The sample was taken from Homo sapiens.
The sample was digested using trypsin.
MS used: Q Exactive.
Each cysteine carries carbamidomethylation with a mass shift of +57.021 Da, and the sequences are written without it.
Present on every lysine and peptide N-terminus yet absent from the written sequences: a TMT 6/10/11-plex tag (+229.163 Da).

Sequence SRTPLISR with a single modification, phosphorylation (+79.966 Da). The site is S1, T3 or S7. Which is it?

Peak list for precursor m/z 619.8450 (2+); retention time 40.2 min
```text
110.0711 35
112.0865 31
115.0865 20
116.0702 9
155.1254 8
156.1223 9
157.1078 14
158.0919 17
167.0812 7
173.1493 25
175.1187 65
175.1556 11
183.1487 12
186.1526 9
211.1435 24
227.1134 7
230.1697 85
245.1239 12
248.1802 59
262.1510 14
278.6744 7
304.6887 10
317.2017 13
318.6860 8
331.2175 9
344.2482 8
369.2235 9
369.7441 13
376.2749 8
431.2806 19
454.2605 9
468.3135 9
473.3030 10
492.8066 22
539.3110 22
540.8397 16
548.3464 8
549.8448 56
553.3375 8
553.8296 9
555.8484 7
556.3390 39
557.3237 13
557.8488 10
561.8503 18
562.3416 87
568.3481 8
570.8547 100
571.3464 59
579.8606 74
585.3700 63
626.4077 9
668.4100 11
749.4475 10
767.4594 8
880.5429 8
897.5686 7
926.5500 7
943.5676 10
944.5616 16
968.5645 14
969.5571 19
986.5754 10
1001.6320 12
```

It sits on T3: SRT[Phospho]PLISR. Localization to T3 is in line with b(1) at 317.2017 and b(2) at 473.3030; localization to S1 is not. Placement on T3 fits y(2) at 262.1510 and y(5) at 585.3700; placement on S7 does not.

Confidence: high
Assignments: {"y(1)": 175.1187, "y(2)": 262.1510, "y(5)": 585.3700, "b(1)": 317.2017, "b(2)": 473.3030, "y(1)-H2O": 157.1078, "y(1)-NH3": 158.0919, "y(2)-NH3": 245.1239, "y(5)-NH3": 568.3481, "y(6)-H3PO4": 668.4100, "b(3)-H3PO4": 556.3390, "parent-H3PO4 2+": 570.8547, "imm. R-NH3": 112.0865, "intact tag": 230.1697}